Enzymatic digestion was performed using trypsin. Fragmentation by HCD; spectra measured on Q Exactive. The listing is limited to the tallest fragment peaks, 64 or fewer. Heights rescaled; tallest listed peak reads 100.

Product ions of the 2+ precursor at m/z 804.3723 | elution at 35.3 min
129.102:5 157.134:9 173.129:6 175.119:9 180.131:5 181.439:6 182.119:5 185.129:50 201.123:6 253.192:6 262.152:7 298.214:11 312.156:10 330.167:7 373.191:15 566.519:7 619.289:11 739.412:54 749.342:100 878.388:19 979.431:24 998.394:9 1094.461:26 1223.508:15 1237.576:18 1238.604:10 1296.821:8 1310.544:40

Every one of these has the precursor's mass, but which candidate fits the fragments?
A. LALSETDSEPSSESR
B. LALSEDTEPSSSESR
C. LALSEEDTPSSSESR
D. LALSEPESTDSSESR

Option B. b and y ions matched in the spectrum: 8 for A, 10 for B, 8 for C and 7 for D.

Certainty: very strong
Matched peaks: [(749.342, "y7"), (185.129, "b2"), (1310.544, "y12"), (1094.461, "y10"), (979.431, "y9"), (878.388, "y8"), (1223.508, "y11"), (298.214, "b3"), (312.156, "internal-LSE-H2O"), (175.119, "y1"), (157.134, "a2"), (330.167, "internal-LSE"), (262.152, "y2"), (201.123, "internal-LS"), (173.129, "internal-LS-CO")]